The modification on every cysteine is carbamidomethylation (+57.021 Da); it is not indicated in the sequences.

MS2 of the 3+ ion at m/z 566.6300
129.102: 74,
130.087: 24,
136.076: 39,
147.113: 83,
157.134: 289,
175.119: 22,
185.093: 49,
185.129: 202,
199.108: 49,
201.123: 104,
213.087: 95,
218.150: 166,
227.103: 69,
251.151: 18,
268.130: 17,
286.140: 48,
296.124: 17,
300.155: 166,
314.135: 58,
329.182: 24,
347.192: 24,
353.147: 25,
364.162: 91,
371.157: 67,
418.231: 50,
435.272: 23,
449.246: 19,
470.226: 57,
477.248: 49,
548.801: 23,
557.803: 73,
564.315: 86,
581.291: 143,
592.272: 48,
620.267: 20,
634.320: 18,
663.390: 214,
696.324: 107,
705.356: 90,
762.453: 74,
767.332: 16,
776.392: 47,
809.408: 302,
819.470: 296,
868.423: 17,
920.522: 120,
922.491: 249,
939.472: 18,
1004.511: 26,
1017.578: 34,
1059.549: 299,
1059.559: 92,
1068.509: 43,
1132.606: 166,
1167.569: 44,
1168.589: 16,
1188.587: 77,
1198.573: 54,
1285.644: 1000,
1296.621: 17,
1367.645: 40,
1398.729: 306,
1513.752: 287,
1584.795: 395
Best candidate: LADLPEHIIDYAEAK (confident, 99%)
Modified residues: none; Chemical formula: C77H120N18O25; Theoretical neutral mass: 1696.8672 Da; Matched intensity: 70%; Bonds covered: 14 of 14; Species: Trichoplusia ni; Neutral mass: 1696.868 Da; Order not fixed by the main ion series: none
Interpreted peaks: y11 (1285.644); y14 (1584.795); y12 (1398.729); y7 (809.408); y9 (1059.549); a2 (157.134); y13 (1513.752); y8 (922.491); b2 (185.129); y2 (218.150); b3 (300.155); y5 (581.291); y6 (696.324); y2-NH3 (201.123); int PEH (364.162); int PEHIID (705.356); y1 (147.113); y10 (1188.587); y1-H2O (129.102); int PE (227.103); y4 (418.231); int PE-CO (199.108); int LPEH (477.248); b7 (776.392); Y immonium (136.076); y1-NH3 (130.087); y3 (347.192); y3-H2O (329.182); int HI (251.151); y11-H2O^2+ (634.320)

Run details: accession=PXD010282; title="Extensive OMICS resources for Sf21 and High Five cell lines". Species in the dataset: Spodoptera frugiperda and Trichoplusia ni. Recorded for this sample: strain: High Five; material: cells; extract: tryptic peptides, high pH reversed-phase prefractionated; method: MaxQuant Andromeda peak list, HCD FTMS. Enzyme used for proteolysis: trypsin. The peak lists were processed by MaxQuant, which moves fragments of known charge to their 1+ m/z.